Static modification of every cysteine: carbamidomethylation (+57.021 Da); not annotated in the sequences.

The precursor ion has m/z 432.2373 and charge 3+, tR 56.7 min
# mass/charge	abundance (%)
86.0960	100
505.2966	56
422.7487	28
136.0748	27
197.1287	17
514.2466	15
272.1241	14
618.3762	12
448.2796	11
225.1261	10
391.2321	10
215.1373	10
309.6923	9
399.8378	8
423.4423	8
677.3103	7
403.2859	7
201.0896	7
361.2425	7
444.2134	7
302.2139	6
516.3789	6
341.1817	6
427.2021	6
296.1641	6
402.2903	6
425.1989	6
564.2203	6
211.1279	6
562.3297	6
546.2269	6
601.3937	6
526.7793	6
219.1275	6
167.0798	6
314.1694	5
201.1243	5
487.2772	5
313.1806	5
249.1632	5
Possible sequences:
1) EIAEAYLGSTIK (prob. 0.99)
PTMs: none; Chemical formula: C58H95N13O20; Theoretical neutral mass: 1293.6816 Da; Explained intensity: 63%; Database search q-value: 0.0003; Measured neutral mass: 1293.690 Da
Interpreted peaks: 86.10 -> immonium L/I, 505.30 -> y5, 136.07 -> immonium Y, 514.25 -> b5, 272.12 -> internal AEA, 618.38 -> y6, 448.28 -> y4, 225.13 -> b2-18, 215.14 -> a2, 309.69 -> y6^2, 677.31 -> b6, 361.24 -> y3, 296.16 -> b3-18, 425.20 -> b4-18, 526.78 -> y10^2, 314.17 -> b3, 487.28 -> y5-18

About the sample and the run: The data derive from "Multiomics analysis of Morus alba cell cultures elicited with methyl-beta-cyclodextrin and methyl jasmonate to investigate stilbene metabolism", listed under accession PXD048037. The sample derives from Morus alba. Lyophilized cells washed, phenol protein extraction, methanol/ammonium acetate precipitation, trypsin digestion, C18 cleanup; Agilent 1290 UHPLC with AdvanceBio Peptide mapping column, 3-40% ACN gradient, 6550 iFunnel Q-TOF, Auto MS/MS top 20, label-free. The sample: material: suspension culture cells; extract: total protein, phenol extraction, tryptic digest. Proteolytic enzyme: trypsin. The instrument in this experiment was 6550 iFunnel Q-TOF LC/MS; ions were fragmented by CID.